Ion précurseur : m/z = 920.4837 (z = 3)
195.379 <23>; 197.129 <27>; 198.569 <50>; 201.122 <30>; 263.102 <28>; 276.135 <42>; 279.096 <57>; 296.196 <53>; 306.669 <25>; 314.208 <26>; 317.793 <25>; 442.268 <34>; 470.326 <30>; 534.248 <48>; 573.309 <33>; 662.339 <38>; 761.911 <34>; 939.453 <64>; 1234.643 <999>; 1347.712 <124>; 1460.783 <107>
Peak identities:
- 534.248: y6
- 662.339: y7
- 939.453: y9
- 1234.643: y12
- 1347.712: y13
- 1460.783: y14
- 201.122: internal-SI
- 263.102: internal-DF
- 279.096: internal-YD
- 296.196: internal-PVV
Interpretation: AVYDLDFFQSILLPVVNYKGDTGGK
Posterior probability: 0.90
PTMs: none
Theoretical neutral mass: 2758.4218 Da
Precursor error: +2.7 ppm
Protein match: Metallo-beta-lactamase domain-containing protein (SMACR_08785, A0A8S8ZPD6)
Position in protein: 165-189
Species: Sordaria macrospora
Order taken from the database: A1-I11, P14-V16, N17-Y18, G20-K25

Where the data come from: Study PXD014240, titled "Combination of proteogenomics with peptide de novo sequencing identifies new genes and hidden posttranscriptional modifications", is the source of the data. The sample material stems from Sordaria macrospora. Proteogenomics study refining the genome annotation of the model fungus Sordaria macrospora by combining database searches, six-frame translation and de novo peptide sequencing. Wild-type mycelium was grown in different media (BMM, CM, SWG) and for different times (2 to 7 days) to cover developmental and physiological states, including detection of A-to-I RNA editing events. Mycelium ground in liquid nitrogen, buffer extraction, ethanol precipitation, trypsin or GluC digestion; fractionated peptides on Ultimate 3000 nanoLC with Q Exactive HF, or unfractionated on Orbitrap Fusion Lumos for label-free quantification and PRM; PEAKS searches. Conditions of this sample: strain: R19027 (wild type); genotype: wild type; genome: PRJNA391581; material: mycelium; time: 7 days; medium: BMM liquid medium; method: trypsin digestion, pH 8. Proteins were proteolysed with trypsin.